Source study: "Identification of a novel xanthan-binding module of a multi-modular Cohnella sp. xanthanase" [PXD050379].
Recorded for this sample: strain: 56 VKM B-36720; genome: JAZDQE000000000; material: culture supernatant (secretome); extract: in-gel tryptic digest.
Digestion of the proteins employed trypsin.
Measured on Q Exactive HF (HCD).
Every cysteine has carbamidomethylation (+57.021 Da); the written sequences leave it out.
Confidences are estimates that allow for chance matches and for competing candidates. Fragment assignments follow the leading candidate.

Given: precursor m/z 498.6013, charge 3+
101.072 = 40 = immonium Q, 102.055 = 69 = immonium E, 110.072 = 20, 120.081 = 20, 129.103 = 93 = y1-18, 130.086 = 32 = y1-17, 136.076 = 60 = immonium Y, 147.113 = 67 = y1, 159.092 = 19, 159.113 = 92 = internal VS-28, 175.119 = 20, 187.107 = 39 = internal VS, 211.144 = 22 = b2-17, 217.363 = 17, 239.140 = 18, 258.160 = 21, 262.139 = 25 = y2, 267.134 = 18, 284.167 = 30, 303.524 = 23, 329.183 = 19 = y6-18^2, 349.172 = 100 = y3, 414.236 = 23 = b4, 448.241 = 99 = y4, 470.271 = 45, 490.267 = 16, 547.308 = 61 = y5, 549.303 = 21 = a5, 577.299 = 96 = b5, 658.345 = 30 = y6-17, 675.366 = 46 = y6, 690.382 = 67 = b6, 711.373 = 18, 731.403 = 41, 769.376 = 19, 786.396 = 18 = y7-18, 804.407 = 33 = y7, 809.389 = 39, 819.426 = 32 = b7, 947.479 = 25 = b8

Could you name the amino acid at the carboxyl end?
It is lysine (K).

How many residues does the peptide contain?
It contains 13 residues.

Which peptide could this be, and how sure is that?
KVGEYLEQVVSDK (99%)